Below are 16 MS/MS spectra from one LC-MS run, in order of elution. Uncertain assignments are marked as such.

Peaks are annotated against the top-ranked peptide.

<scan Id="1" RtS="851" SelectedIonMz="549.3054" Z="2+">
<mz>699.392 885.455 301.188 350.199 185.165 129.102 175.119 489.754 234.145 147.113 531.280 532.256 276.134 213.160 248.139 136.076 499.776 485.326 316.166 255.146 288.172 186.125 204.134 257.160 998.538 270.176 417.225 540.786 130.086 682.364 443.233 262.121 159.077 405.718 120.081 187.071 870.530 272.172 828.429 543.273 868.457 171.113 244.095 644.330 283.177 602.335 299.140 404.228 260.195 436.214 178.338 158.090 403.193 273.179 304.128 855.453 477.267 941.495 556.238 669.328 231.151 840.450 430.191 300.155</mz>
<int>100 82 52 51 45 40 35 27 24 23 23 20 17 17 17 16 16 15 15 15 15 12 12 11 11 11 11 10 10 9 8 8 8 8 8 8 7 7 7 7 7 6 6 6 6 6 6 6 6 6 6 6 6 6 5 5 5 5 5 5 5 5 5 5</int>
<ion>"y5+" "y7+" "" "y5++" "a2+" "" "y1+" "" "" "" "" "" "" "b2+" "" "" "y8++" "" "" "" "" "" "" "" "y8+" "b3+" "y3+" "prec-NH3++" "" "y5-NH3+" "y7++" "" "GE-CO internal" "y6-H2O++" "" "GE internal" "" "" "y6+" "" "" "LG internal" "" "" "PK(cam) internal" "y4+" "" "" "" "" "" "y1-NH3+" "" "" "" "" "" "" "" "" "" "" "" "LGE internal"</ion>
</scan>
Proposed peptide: VLGEPK(cam)QNR [0.90]
Backbone bonds with an ion: 7 of 8
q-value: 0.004
Protein: Protein-glutamine gamma-glutamyltransferase 2 (Tgm2, P21981)
Position in protein: 592-600

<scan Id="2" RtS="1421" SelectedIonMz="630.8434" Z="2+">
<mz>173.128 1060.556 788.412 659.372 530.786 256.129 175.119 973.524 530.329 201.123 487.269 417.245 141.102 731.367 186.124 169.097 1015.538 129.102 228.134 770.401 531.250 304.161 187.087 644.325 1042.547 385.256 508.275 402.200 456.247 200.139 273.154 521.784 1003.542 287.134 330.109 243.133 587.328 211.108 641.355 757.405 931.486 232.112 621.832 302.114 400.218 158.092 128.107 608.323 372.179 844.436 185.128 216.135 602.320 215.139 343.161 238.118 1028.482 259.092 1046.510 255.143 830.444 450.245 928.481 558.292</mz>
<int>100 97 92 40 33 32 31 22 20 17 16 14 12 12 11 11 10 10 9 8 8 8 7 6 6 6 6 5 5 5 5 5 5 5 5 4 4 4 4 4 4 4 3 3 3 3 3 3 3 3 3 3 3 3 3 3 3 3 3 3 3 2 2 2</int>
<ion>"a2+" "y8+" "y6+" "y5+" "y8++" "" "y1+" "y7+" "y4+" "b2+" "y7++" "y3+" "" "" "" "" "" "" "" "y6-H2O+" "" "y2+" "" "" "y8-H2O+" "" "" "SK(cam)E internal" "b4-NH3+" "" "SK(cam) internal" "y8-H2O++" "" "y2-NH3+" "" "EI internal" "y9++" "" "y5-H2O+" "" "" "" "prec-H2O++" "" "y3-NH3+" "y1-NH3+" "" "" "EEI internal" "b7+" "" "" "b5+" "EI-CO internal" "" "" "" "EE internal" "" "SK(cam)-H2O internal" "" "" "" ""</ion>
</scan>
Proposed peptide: SISK(cam)EEILER [0.75]

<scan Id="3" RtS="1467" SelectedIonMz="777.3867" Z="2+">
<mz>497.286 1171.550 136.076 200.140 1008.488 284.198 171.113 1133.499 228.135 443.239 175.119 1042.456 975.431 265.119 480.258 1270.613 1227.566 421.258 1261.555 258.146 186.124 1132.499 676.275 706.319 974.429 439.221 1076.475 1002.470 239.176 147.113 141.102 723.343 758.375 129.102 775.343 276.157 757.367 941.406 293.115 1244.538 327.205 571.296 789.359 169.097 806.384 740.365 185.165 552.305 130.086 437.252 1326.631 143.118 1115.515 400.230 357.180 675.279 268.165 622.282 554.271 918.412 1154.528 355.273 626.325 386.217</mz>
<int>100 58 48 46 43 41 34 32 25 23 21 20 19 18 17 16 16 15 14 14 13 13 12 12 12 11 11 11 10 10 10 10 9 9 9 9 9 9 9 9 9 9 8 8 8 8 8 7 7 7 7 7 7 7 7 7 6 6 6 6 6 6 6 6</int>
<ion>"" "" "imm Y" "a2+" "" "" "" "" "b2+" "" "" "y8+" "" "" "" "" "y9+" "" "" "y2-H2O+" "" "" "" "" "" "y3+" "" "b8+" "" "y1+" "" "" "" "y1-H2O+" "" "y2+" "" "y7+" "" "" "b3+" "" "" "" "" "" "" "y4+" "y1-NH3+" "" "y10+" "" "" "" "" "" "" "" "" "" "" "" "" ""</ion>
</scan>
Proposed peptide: NLVK(cam)TNC(cam)DLYEK [0.90]
Backbone bonds with an ion: 8 of 11
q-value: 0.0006
Protein: Albumin (Alb, P07724)
Position in protein: 410-421

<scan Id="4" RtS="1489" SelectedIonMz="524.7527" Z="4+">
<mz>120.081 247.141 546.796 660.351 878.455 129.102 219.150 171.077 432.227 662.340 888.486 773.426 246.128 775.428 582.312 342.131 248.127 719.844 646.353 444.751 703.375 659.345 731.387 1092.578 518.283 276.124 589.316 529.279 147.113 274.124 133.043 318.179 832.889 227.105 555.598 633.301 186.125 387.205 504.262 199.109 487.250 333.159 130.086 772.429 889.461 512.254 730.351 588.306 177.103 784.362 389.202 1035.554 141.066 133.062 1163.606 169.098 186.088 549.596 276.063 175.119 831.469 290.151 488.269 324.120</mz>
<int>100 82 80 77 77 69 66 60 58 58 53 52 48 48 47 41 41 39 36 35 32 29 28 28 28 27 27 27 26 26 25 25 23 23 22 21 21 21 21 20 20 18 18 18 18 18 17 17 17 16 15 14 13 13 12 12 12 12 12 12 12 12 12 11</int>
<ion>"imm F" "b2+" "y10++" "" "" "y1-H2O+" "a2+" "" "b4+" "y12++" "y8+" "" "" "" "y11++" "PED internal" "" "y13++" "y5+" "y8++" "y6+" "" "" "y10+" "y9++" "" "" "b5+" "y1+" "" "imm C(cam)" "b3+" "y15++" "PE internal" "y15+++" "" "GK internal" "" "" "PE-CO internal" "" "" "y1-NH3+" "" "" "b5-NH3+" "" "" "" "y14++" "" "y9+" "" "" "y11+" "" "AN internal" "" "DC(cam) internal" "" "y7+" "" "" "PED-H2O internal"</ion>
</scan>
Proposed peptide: VFANPEDC(cam)AGFGKGENAK(cam)K [0.35]; alternatively VFANPEDC(cam)AGFGK(cam)GENAKK [0.35]

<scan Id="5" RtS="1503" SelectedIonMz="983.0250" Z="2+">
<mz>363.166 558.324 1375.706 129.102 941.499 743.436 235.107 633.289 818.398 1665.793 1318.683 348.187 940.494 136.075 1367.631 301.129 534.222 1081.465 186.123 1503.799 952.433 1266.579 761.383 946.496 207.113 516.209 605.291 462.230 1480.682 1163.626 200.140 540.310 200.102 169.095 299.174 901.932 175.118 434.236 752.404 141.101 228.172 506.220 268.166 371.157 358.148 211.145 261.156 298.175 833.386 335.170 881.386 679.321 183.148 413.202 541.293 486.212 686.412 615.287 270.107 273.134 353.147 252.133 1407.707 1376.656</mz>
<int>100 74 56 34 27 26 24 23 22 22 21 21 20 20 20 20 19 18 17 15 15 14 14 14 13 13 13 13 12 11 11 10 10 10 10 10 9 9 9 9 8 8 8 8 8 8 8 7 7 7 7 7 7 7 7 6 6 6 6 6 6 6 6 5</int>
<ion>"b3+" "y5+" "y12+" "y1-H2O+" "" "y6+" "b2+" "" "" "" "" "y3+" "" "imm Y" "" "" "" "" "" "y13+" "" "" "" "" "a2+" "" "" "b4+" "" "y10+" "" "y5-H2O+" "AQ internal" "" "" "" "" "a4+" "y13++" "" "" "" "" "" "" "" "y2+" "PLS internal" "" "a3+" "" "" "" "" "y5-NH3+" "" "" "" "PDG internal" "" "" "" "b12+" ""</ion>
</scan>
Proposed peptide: YAQVKPDGTYVK(cam)PLSNK [0.70]

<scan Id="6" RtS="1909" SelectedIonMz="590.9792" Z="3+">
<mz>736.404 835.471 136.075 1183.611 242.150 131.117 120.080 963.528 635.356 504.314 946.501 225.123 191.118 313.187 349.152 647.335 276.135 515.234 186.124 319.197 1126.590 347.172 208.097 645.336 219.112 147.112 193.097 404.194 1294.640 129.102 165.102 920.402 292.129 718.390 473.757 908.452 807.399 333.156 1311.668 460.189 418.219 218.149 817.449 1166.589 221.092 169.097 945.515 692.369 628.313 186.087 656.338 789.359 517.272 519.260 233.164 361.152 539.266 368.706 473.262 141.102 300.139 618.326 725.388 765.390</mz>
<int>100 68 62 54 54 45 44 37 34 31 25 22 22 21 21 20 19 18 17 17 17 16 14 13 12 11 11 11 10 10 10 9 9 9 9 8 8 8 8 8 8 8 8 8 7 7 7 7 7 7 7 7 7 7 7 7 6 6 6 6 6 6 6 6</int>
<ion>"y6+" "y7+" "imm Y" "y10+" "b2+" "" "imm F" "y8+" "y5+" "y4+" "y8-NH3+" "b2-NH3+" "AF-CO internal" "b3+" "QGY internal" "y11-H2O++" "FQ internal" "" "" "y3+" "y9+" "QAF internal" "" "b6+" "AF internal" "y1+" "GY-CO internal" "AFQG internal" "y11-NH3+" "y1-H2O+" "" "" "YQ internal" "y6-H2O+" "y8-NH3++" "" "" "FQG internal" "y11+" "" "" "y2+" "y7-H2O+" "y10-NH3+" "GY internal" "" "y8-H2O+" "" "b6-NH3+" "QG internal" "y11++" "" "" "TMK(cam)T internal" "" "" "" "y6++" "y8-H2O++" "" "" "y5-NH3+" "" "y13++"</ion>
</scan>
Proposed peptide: LQAFQGYQVTMK(cam)TAK [0.90]
Backbone bonds with an ion: 13 of 14
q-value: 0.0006
Protein: Ornithine transcarbamylase, mitochondrial (Otc, P11725)
Position in protein: 278-292

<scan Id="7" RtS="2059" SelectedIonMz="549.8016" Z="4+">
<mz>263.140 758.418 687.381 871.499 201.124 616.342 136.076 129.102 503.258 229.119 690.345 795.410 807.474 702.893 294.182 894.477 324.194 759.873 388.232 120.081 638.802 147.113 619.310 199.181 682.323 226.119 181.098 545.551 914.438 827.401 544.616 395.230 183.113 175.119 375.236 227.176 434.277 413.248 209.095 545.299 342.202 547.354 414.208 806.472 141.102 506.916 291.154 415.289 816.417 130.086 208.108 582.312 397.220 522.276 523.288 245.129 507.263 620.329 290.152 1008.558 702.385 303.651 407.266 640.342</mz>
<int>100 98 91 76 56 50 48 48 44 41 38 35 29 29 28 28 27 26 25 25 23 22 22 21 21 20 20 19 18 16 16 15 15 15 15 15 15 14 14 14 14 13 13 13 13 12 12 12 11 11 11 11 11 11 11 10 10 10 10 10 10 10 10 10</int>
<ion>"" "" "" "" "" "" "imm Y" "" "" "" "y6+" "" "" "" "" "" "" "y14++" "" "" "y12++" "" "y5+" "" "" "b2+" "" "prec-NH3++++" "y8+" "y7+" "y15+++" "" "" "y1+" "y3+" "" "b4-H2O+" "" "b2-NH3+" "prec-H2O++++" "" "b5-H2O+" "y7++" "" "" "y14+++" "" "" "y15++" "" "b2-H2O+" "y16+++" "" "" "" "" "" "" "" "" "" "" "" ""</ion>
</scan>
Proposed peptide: QPLLIIGK(cam)GAAYSHAEDSIR [0.70]

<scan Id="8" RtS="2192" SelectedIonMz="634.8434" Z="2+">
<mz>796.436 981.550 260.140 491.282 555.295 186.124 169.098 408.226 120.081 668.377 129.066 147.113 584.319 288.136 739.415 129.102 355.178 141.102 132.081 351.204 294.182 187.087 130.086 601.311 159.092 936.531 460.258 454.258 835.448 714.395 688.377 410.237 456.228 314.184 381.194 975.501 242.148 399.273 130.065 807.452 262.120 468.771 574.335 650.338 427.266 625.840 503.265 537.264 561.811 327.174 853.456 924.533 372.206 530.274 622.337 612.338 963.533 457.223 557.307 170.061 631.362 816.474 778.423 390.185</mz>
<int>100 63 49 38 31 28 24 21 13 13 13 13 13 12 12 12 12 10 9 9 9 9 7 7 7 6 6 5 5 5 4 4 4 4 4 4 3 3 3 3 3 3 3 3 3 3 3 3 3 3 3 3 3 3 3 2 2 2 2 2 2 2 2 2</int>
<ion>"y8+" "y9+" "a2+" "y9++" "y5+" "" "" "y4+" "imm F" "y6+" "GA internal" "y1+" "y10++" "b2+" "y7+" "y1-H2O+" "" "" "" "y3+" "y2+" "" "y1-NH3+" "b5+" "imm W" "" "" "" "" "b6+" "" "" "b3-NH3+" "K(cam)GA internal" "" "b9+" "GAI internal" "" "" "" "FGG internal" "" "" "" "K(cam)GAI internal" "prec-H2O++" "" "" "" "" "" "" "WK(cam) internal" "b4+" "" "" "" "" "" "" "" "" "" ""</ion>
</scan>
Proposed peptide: TWK(cam)GAIFGGFK [0.75]

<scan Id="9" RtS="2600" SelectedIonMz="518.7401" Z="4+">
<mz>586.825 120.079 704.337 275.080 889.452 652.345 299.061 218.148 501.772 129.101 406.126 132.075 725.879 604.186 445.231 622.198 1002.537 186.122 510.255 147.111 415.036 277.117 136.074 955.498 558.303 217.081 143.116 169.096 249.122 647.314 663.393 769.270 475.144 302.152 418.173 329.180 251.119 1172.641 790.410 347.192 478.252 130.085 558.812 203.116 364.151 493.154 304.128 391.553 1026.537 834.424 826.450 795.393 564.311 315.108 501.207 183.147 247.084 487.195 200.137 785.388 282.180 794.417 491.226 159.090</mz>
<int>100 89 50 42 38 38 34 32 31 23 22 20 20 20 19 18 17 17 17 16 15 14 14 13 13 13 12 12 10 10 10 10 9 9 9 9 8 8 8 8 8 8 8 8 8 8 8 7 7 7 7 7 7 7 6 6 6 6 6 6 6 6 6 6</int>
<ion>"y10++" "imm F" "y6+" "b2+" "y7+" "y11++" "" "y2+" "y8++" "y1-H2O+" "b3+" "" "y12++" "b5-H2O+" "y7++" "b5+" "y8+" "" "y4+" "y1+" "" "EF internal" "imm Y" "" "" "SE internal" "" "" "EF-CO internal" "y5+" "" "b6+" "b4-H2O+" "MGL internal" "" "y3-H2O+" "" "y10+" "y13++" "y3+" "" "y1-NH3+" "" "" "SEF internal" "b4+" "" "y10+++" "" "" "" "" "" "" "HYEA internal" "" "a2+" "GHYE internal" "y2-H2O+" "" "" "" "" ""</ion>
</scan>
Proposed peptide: NC(cam)MSEFMGLIK(cam)GHYEAK [0.75]

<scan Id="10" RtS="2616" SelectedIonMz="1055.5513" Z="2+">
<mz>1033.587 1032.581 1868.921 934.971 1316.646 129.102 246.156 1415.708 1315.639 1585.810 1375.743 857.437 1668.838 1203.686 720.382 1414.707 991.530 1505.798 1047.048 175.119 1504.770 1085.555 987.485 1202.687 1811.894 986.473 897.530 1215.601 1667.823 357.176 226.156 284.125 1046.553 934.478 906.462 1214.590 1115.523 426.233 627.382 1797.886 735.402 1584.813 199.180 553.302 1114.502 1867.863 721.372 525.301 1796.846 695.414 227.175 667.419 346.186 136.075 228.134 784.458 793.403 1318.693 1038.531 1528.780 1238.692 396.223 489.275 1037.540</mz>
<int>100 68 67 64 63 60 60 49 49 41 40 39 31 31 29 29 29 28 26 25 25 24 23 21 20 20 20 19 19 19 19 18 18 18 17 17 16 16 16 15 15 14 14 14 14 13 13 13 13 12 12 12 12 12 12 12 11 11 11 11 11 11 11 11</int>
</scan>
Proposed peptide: unidentified

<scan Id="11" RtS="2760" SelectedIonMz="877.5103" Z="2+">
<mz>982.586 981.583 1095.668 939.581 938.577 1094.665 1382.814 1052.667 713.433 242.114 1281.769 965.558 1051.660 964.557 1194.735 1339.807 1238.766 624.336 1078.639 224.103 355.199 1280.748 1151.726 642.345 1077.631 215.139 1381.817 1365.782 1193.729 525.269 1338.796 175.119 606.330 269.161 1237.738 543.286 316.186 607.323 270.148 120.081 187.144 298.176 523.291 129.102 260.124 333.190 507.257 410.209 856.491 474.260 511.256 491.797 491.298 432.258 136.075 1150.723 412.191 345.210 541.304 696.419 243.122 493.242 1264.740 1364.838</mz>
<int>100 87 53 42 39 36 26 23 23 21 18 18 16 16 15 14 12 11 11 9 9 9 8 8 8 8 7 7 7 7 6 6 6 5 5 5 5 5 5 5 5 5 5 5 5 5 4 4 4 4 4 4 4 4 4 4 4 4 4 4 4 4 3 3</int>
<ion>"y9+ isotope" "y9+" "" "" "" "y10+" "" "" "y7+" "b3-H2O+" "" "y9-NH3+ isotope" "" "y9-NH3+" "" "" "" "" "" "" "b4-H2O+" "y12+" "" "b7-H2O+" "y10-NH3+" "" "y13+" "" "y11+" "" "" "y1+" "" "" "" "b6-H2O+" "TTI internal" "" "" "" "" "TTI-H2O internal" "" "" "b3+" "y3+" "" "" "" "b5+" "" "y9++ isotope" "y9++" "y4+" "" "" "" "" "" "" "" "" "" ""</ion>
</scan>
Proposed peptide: GTTITSVLPK(carb)PALVASR [0.90]
Backbone bonds with an ion: 10 of 16
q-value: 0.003
Protein: Carbamoyl-phosphate synthase [ammonia], mitochondrial (Cps1, Q8C196)
Position in protein: 403-419

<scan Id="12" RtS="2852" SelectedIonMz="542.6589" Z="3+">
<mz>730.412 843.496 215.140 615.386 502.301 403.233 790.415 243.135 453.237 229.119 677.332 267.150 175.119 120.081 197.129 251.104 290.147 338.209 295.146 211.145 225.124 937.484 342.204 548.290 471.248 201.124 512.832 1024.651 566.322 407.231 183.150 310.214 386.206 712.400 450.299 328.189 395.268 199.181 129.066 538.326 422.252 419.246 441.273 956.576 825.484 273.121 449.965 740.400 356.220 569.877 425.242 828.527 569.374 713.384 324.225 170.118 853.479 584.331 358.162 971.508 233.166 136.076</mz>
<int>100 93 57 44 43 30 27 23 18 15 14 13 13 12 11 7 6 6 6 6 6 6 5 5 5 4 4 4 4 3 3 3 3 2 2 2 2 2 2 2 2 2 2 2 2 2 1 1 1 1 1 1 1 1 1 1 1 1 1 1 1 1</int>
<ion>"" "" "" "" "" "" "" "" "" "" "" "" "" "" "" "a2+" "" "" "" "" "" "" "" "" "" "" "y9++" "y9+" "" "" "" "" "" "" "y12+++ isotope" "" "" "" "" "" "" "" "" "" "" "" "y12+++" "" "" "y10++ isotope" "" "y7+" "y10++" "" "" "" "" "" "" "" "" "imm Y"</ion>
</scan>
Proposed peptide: DYPLIPVGK(cam)LVLNK [0.25]; alternatively DYPLIPVGKLVLNK(cam) [0.05]

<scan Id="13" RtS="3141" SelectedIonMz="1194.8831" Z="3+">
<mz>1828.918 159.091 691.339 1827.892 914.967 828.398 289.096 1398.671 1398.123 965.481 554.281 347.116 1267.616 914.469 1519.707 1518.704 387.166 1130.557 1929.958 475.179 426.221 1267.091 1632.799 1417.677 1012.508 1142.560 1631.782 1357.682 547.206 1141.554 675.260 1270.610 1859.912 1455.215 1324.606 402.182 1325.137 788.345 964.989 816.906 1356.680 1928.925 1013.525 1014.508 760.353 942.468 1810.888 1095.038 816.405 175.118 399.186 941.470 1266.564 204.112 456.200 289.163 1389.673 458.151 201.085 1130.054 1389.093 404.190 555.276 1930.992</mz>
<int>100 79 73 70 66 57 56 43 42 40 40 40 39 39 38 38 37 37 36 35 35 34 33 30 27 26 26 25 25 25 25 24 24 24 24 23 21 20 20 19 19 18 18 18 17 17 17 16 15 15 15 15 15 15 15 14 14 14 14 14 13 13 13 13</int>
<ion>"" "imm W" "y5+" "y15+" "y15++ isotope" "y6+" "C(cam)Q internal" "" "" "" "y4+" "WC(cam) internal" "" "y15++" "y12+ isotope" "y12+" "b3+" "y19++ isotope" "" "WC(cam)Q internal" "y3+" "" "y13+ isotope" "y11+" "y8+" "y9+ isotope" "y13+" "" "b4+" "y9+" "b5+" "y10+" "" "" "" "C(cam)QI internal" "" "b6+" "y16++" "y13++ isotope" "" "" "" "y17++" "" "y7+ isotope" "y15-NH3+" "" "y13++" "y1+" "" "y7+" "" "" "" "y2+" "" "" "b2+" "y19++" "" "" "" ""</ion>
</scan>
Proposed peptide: AEWC(cam)QIFDGTDAC(cam)VTPVLTFEEALHHQHNR at M+1 [0.60]; alternatively AEWC(cam)QIFDGTDAC(cam)VTPVLTFEEALHHQ(deam)HNR [0.35]
Protein: Alpha-methylacyl-CoA racemase (Amacr, O09174)
Position in protein: 280-309

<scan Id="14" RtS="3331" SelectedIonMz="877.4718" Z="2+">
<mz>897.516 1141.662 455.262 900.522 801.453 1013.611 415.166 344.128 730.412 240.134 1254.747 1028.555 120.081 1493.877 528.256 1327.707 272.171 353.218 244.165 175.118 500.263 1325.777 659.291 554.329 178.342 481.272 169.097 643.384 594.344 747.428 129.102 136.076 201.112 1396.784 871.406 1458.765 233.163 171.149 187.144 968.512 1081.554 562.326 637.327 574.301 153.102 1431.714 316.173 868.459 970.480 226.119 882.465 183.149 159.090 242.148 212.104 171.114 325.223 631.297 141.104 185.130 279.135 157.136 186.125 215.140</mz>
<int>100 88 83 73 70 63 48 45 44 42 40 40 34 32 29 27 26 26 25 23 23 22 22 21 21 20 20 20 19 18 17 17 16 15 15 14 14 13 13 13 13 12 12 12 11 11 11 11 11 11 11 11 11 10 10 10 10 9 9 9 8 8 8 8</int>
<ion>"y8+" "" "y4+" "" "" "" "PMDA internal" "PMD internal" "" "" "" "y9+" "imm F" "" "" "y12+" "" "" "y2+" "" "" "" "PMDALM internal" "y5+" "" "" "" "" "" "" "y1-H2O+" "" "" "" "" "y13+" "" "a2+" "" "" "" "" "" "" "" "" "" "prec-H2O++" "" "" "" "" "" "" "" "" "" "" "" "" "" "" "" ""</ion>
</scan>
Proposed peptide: VVPMDALMPFVVPNPK [0.99]
Backbone bonds with an ion: 7 of 15
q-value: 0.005
Protein: Fumarylacetoacetase (Fah, P35505)
Position in protein: 263-278

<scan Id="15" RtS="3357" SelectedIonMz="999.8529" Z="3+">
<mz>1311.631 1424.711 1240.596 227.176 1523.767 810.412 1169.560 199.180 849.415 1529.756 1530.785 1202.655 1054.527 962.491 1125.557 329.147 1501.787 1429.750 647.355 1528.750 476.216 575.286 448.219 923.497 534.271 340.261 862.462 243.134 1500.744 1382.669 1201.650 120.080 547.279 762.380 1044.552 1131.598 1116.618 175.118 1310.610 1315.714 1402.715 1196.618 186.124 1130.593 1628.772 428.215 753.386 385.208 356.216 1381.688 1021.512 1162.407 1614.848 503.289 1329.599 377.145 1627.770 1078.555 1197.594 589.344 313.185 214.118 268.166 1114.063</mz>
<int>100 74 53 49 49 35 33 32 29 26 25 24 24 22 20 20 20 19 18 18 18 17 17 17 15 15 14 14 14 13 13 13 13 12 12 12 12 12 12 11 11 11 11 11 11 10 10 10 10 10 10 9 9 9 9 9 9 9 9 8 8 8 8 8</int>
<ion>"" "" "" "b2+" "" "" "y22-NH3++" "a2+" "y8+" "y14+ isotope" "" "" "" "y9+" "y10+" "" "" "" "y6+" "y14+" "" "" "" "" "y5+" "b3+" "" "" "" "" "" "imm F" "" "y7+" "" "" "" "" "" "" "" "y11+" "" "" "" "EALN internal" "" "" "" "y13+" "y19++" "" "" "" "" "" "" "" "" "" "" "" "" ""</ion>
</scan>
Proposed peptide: LLLATMEALNGGK(cm)VFANAYLSDLGGC(cam)IK [0.35]

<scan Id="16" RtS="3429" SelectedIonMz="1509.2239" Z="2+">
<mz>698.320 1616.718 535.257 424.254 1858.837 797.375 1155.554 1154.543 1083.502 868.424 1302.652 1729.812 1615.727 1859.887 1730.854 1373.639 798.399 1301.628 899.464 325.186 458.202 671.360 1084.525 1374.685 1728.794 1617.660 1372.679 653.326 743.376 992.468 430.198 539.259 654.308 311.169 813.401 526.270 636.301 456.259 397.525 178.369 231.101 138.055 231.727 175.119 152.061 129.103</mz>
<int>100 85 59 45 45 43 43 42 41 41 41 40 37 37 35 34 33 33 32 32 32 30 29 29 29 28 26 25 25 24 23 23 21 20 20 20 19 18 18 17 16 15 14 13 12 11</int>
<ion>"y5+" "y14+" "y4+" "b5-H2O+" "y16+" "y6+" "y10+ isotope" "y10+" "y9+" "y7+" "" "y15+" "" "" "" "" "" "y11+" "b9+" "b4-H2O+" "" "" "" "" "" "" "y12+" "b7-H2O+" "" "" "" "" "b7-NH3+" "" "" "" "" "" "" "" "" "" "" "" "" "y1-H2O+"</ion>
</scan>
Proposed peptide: AGLTVNDIDIFEIN(deam)EAFASQAVYC(cam)VEK [0.75]

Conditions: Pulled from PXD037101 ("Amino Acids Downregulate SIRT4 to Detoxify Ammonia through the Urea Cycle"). The sample was sourced from Mus musculus. The study asks how amino acids regulate ammonia removal and shows that SIRT4 removes lysine carbamylation from ornithine transcarbamylase (OTC K307) to inactivate it. These two runs are carbamyl-lysine-enriched peptide analyses of mouse liver, used to screen for carbamylated proteins. Experimental condition: material: liver; extract: carbamyl-lysine peptide immunoenrichment. The enzyme used for digestion was trypsin. How were the spectra acquired? On Orbitrap Fusion Lumos, using HCD.